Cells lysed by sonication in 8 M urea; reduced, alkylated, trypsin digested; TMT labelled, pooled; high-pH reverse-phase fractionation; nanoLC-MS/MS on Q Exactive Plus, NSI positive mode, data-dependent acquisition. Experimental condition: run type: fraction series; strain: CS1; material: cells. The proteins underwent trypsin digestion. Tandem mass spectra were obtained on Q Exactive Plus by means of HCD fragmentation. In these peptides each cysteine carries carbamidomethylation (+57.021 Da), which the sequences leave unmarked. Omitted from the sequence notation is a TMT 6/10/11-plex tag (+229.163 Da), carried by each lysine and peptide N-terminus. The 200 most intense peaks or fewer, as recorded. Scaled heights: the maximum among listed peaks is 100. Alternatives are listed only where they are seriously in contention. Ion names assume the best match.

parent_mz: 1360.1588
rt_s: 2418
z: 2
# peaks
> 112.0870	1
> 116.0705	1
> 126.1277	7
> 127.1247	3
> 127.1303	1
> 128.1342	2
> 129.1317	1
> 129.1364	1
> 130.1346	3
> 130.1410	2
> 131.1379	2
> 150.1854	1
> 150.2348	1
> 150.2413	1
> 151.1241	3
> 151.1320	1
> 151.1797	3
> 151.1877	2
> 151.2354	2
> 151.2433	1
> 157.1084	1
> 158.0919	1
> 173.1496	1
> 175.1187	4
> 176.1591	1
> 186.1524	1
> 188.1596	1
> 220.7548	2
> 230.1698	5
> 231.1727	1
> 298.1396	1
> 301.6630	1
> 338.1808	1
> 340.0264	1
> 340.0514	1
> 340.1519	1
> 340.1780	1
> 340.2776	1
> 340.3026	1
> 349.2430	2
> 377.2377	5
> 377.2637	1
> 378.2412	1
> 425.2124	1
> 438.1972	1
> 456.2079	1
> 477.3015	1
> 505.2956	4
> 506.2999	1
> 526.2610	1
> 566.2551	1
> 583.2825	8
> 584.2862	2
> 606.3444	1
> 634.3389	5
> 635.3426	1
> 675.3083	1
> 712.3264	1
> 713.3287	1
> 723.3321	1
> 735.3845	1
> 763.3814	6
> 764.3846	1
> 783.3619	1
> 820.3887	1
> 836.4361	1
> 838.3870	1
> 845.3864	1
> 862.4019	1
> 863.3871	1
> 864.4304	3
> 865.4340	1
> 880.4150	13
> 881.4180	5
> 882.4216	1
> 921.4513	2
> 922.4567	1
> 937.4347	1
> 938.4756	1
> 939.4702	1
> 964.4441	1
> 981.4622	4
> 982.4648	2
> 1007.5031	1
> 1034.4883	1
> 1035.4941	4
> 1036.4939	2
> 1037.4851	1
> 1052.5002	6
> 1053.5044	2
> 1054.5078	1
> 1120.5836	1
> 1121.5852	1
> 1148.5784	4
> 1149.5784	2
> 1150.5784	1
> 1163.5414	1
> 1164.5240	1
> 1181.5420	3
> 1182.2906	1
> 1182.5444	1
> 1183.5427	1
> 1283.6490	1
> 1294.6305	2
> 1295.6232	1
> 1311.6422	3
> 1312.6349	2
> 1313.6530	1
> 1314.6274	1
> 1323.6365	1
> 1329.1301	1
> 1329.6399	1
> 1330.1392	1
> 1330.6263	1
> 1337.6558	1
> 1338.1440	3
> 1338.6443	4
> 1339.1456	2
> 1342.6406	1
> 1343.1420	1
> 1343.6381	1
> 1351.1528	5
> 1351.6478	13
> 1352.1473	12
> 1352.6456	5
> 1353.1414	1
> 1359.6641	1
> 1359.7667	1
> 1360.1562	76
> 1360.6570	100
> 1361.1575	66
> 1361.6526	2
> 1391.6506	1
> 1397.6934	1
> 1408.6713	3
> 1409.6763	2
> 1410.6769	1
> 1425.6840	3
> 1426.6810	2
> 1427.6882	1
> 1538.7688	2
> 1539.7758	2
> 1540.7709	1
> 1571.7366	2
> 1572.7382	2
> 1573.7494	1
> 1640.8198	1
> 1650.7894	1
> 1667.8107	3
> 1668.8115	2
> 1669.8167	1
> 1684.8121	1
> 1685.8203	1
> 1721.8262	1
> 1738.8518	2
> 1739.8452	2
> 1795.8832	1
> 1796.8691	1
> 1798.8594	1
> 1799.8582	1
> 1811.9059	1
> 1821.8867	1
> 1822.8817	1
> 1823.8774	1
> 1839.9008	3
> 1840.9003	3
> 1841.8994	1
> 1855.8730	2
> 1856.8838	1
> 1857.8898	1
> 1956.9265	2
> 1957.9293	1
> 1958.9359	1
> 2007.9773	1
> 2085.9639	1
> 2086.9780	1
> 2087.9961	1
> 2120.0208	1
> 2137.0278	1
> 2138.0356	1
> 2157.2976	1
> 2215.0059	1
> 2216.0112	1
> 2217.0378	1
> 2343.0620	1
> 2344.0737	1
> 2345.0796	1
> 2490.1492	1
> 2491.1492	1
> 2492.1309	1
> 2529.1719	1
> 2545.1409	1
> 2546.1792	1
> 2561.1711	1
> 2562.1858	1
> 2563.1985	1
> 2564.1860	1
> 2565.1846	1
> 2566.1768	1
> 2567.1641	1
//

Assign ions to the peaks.
175.1187: y(1)+
338.1808: y(2)+
425.2124: y(3)+
526.2610: y(4)+
583.2825: y(5)+
712.3264: y(6)+
783.3619: y(7)+
880.4150: y(8)+
981.4622: y(9)+
1052.5002: y(10)+
1181.5420: y(11)+
1294.6305: y(12)+
1408.6713: y(13)+
1571.7366: y(14)+
1684.8121: y(15)+
1798.8594: y(16)+
1855.8730: y(17)+
1956.9265: y(18)+
2085.9639: y(19)+
2215.0059: y(20)+
2343.0620: y(21)+
377.2377: b(1)+
505.2956: b(2)+
634.3389: b(3)+
763.3814: b(4)+
864.4304: b(5)+
921.4513: b(6)+
1035.4941: b(7)+
1148.5784: b(8)+
1311.6422: b(9)+
1425.6840: b(10)+
1538.7688: b(11)+
1667.8107: b(12)+
1738.8518: b(13)+
1839.9008: b(14)+
2007.9773: b(16)+
2137.0278: b(17)+
157.1084: y(1)-H2O+
158.0919: y(1)-NH3+
566.2551: y(5)-NH3+
862.4019: y(8)-H2O+
863.3871: y(8)-NH3+
964.4441: y(9)-NH3+
1034.4883: y(10)-H2O+
1163.5414: y(11)-H2O+
1164.5240: y(11)-NH3+
1391.6506: y(13)-NH3+
1650.7894: b(12)-NH3+
1721.8262: b(13)-NH3+
1821.8867: b(14)-H2O+
349.2430: a(1)+
477.3015: a(2)+
606.3444: a(3)+
735.3845: a(4)+
836.4361: a(5)+
1007.5031: a(7)+
1120.5836: a(8)+
1283.6490: a(9)+
1397.6934: a(10)+
1811.9059: a(14)+
1351.1528: precursor-H2O++
1351.6478: precursor-NH3++
1360.1562: precursor++
298.1396: int PAE
456.2079: int PAEGT
112.0870: Imm-R-NH3
230.1698: cleaved tag
126.1277: reporter
127.1247: reporter
127.1303: reporter
128.1342: reporter
129.1317: reporter
129.1364: reporter
130.1346: reporter
130.1410: reporter
131.1379: reporter
231.1727: cleaved tag 13C
378.2412: b(1)+ 13C
506.2999: b(2)+ 13C
584.2862: y(5)+ 13C
635.3426: b(3)+ 13C
713.3287: y(6)+ 13C
764.3846: b(4)+ 13C
865.4340: b(5)+ 13C
881.4180: y(8)+ 13C
882.4216: y(8)+ 13C2
922.4567: b(6)+ 13C
982.4648: y(9)+ 13C
1036.4939: b(7)+ 13C
1053.5044: y(10)+ 13C
1054.5078: y(10)+ 13C2
1121.5852: a(8)+ 13C
1149.5784: b(8)+ 13C
1150.5784: b(8)+ 13C2
1182.5444: y(11)+ 13C
1183.5427: y(11)+ 13C2
1295.6232: y(12)+ 13C
1312.6349: b(9)+ 13C
1352.1473: precursor-NH3++ 13C
1352.6456: precursor-NH3++ 13C2
1353.1414: precursor-NH3++ 13C3
1360.6570: precursor++ 13C
1361.1575: precursor++ 13C2
1361.6526: precursor++ 13C3
1409.6763: y(13)+ 13C
1410.6769: y(13)+ 13C2
1426.6810: b(10)+ 13C
1427.6882: b(10)+ 13C2
1539.7758: b(11)+ 13C
1540.7709: b(11)+ 13C2
1572.7382: y(14)+ 13C
1573.7494: y(14)+ 13C2
1668.8115: b(12)+ 13C
1669.8167: b(12)+ 13C2
1685.8203: y(15)+ 13C
1739.8452: b(13)+ 13C
1799.8582: y(16)+ 13C
1822.8817: b(14)-H2O+ 13C
1823.8774: b(14)-H2O+ 13C2
1840.9003: b(14)+ 13C
1841.8994: b(14)+ 13C2
1856.8838: y(17)+ 13C
1857.8898: y(17)+ 13C2
1957.9293: y(18)+ 13C
1958.9359: y(18)+ 13C2
2086.9780: y(19)+ 13C
2087.9961: y(19)+ 13C2
2138.0356: b(17)+ 13C
2216.0112: y(20)+ 13C
2344.0737: y(21)+ 13C
2345.0796: y(21)+ 13C2

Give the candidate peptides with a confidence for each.
FQEETGNLYNLEATPAEGTSYR, probability 0.99